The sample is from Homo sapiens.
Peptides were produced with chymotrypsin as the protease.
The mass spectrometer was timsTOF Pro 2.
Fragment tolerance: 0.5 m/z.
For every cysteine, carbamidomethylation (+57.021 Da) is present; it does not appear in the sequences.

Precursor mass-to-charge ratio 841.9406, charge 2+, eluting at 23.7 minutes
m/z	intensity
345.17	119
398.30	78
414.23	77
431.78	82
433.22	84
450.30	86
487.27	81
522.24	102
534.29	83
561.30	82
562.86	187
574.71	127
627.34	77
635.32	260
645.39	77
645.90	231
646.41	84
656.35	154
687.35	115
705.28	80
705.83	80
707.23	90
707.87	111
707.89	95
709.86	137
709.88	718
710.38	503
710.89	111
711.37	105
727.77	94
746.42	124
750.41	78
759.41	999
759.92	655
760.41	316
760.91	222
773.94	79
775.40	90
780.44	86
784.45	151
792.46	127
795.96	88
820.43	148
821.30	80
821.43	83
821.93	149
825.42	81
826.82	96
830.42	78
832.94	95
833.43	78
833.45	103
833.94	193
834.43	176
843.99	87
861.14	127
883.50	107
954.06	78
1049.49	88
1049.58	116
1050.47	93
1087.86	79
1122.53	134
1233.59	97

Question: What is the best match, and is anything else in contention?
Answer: DYDKIGKNDAIGKVF [firm, 99%]

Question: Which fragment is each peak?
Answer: {"b14^2": 759.41, "b13^2": 709.88, "b5": 635.32, "y14^2": 784.45, "b7": 820.43, "b9": 1049.58, "b4": 522.24, "b11": 1233.59, "prec-H2O^2": 832.94, "b9 13C": 1050.47, "y4": 450.30, "y4-NH3": 433.22, "b7 13C": 821.30, "y12^2": 645.39}

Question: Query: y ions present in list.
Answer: y4, y12 and y14.

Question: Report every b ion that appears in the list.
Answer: b4, b5, b7, b9, b11, b13 and b14.

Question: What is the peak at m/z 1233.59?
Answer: Peak at m/z 1233.59, assigned b11: the first 11 residues (DYDKIGKNDAI), charge 1+.

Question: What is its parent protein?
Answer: Synaptotagmin-1 (SYT1, P21579), residues 364 to 378.